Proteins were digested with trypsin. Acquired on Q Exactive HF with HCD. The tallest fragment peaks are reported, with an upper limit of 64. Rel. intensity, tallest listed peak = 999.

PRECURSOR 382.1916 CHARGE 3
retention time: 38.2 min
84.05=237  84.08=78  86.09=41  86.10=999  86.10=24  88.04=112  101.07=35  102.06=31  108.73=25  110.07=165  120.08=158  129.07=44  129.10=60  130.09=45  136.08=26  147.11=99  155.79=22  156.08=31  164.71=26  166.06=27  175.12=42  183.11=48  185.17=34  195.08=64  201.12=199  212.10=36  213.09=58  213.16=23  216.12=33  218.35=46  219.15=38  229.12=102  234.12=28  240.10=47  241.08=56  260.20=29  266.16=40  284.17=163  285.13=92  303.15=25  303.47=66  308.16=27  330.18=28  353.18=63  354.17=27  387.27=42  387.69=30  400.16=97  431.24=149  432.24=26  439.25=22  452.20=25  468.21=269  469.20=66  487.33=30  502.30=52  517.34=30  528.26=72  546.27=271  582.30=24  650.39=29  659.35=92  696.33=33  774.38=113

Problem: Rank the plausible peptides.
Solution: {"QELDIDFHK": "confident, 99%"}

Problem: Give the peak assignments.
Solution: 147.11 y1 +K, 284.17 y2 +H, 431.24 y3 +F, 216.12 y3²⁺, 546.27 y4 +D, 659.35 y5 +I, 330.18 y5²⁺, 774.38 y6 +D, 387.69 y6²⁺, 129.10 y1-H2O, 130.09 y1-NH3, 266.16 y2-H2O, 528.26 y4-H2O, 240.10 b2-H2O, 241.08 b2-NH3, 353.18 b3-H2O, 354.17 b3-NH3, 468.21 b4-H2O, 696.33 b6-H2O, 101.07 a1, 201.12 int(LD-CO), 229.12 int(LD), 285.13 int(FH), 400.16 int(DFH), 84.05 immonium E-H2O, 84.08 immonium K-NH3, 86.10 immonium L/I, 88.04 immonium D, 102.06 immonium E, 110.07 immonium H, 120.08 immonium F

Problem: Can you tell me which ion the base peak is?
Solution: At m/z 86.10: immonium L/I, corresponding to the immonium ion of leucine or isoleucine.

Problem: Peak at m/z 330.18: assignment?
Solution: The annotation at m/z 330.18 is y5²⁺, which stands for the last 5 residues (IDFHK), charge 2+.

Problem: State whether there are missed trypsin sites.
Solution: None present.

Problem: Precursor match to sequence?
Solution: The m/z calculates to 382.1926, so the error is -2.7 ppm.